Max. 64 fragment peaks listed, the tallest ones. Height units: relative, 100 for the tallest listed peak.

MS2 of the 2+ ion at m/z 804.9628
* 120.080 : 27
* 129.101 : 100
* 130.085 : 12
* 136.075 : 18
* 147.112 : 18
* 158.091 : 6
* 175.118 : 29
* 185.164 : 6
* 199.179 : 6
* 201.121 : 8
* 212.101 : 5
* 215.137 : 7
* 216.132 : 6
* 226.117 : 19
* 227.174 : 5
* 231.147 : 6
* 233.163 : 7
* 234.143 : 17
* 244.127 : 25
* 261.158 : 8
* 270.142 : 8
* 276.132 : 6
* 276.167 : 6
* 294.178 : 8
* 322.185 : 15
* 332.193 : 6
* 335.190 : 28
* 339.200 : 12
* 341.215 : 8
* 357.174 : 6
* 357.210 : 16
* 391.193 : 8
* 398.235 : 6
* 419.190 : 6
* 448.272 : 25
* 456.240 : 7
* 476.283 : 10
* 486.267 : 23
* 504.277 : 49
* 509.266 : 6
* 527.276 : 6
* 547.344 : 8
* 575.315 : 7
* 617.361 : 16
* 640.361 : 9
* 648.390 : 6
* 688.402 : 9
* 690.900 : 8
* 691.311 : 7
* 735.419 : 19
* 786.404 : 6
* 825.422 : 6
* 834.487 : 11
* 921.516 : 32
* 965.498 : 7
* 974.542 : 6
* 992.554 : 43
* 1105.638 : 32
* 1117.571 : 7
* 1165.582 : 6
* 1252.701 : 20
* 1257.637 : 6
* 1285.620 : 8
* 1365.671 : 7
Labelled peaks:
147.112  y1 +K
234.143  y2 +S
335.190  y3 +T
448.272  y4 +L
547.344  y5 +V
648.390  y6 +T
735.419  y7 +S
834.487  y8 +V
921.516  y9 +S
992.554  y10 +A
1105.638  y11 +L
1252.701  y12 +F
690.900  y13++ +K
357.210  b3 +LDK
504.277  b4 +F
617.361  b5 +L
688.402  b6 +A
129.101  y1-H2O
130.085  y1-NH3
216.132  y2-H2O
974.542  y10-H2O
339.200  b3-H2O
486.267  b4-H2O
201.121  a2
476.283  a4
215.137  int(LT)
233.163  int(FL-CO)
244.127  int(DK)
261.158  int(FL)
276.167  int(KF)
332.193  int(FLA)
391.193  int(DKF)
120.080  Imm-F
Proposed peptides:
  LDKFLASVSTVLTSK [0.99]
Mods: none; Molecular formula: C73H125N17O23; Intensity explained: 71%; Protein match: Hemoglobin subunit alpha (HBA1, P69905); Protein positions: 126-140

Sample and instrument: Material from Homo sapiens was analysed. Experimental condition: clinical group: histologically normal; time: fetal; material: liver; extract: basic reversed-phase peptide fractionation; method: basic reversed-phase fractionation, LTQ Orbitrap Elite; fraction: 04. Precursors were fragmented using HCD.